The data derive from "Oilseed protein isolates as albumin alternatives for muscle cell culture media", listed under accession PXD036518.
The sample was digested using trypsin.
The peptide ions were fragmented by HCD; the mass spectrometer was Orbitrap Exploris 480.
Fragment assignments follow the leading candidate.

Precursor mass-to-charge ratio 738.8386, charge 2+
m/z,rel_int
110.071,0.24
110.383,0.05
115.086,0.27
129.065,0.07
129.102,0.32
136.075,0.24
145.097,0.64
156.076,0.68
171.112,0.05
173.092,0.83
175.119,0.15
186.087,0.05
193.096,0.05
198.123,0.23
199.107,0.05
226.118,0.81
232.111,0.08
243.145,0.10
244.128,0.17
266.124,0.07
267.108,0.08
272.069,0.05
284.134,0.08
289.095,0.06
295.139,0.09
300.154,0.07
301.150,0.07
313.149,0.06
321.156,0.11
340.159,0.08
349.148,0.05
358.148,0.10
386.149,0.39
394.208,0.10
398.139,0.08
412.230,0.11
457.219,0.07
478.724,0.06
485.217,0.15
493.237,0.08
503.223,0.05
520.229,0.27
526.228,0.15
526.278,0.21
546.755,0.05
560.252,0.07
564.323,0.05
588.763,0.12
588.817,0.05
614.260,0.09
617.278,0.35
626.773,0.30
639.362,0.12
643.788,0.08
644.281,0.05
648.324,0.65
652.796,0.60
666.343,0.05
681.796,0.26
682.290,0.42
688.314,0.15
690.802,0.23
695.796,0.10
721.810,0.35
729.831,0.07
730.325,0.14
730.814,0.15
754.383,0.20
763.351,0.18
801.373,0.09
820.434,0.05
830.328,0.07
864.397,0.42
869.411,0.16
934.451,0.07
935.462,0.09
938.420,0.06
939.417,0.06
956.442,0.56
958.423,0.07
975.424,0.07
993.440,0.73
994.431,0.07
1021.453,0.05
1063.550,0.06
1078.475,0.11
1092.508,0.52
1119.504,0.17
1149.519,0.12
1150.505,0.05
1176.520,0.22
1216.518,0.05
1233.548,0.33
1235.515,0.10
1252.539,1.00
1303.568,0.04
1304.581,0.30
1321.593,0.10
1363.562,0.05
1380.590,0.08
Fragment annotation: 156.08 (y1) | 284.13 (y2) | 412.23 (y3) | 526.28 (y4) | 639.36 (y5) | 754.38 (y6) | 869.41 (y7) | 956.44 (y8) | 478.72 (y8^2+) | 1119.50 (y9) | 560.25 (y9^2+) | 1176.52 (y10) | 588.76 (y10^2+) | 1233.55 (y11) | 617.28 (y11^2+) | 1304.58 (y12) | 652.80 (y12^2+) | 688.31 (y13^2+) | 173.09 (b2) | 244.13 (b3) | 301.15 (b4) | 1321.59 (b13) | 266.12 (y2-18) | 267.11 (y2-17) | 939.42 (y8-17) | 1216.52 (y11-17) | 643.79 (y12-18^2+) | 644.28 (y12-17^2+) | 226.12 (b3-18) | 340.16 (b5-18) | 503.22 (b6-18) | 145.10 (a2) | 729.83 (prec-18^2+) | 730.33 (prec-17^2+) | 129.07 (int. AG) | 186.09 (int. AGG) | 243.15 (int. NK) | 349.15 (int. AGGY) | 110.07 (imm. H) | 136.08 (imm. Y)
Proposed sequence: TAAGGYSDDINKQH (prob. 99%)
Mods: none | Elemental formula: C61H93N19O24 | Share of listed intensity explained: 46% | Bond coverage: 13 of 13